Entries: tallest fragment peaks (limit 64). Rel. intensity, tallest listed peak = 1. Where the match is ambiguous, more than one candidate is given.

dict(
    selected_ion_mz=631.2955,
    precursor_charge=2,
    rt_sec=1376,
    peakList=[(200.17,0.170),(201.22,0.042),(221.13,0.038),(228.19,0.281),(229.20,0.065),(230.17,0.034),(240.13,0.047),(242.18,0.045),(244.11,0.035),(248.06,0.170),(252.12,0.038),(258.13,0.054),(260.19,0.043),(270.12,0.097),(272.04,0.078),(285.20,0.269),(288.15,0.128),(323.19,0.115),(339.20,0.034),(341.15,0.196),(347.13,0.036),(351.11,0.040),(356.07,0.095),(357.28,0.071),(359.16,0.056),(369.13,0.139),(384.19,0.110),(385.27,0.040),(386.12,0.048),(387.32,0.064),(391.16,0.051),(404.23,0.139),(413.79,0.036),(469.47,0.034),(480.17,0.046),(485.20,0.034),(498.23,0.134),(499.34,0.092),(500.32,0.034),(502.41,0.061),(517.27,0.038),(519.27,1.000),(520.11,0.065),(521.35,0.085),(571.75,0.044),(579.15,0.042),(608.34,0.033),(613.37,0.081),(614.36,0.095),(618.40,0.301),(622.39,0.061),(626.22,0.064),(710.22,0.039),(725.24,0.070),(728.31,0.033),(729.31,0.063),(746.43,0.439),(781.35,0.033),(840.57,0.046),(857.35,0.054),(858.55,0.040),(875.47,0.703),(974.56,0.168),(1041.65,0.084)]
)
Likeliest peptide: EGTVEQVPC[Carbamidomethyl]SR
Match confidence: 99%
Lower-ranked matches: -
Chemical formula: C50H84N16O20S
Precursor neutral mass: 1260.576 Da
Explained peaks: y2-18 at 244.11; a3 at 260.19; b3-18 at 270.12; b3 at 288.15; a4 at 359.16; b4-18 at 369.13; b4 at 387.32; y3-18 at 404.23; b5-18 at 498.23; y4 at 519.27; y4 M+1 at 520.11; y5 at 618.40; parent-18(2+) at 622.39; y6-18 at 728.31; y6-17 at 729.31; y6 at 746.43; b8 at 840.57; y7 at 875.47; y8 at 974.56

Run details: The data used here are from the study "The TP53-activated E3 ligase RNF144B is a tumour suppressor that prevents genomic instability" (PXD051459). The sample was prepared from Mus musculus. Sample details: material: oncogene-expressing (E1A, HRas G12V) mouse embryonic fibroblasts; genotype: Rnf144b knockdown (shRNA); medium: DMEM with 10% FBS. Enzymatic digestion was performed using trypsin. The fragmentation method was HCD, and the measurements were made on Orbitrap Eclipse. The fragment scans are low resolution (about ±0.5 m/z).